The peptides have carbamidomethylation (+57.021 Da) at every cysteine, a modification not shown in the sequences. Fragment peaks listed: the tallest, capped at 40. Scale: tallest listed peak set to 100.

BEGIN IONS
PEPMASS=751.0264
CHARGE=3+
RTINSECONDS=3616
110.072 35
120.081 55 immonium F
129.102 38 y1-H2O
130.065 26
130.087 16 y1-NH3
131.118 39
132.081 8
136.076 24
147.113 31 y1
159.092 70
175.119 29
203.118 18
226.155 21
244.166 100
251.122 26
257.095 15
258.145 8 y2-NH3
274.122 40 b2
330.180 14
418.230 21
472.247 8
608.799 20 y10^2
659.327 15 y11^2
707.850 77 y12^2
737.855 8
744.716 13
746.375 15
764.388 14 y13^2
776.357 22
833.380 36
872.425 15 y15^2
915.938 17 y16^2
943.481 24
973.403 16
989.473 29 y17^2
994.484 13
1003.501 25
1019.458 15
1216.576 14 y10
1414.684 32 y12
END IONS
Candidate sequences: {"LCFSESIPTPSNREETQQK": "probable, 90%"}
Chemical formula: C94H151N27O35S
Monoisotopic mass: 2250.0587 Da
Neutral mass: 2250.057 Da
Cleavage: one end was not made by the enzyme
Order not shown by the fragments: L1-C2, E5-S6, P10-Q18

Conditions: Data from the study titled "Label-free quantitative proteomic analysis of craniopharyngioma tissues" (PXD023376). Sample organism: Homo sapiens. Experimental condition: material: tumor tissue; clinical group: adamantinomatous craniopharyngioma. Cleaved with trypsin. Acquired on Q Exactive Plus with HCD.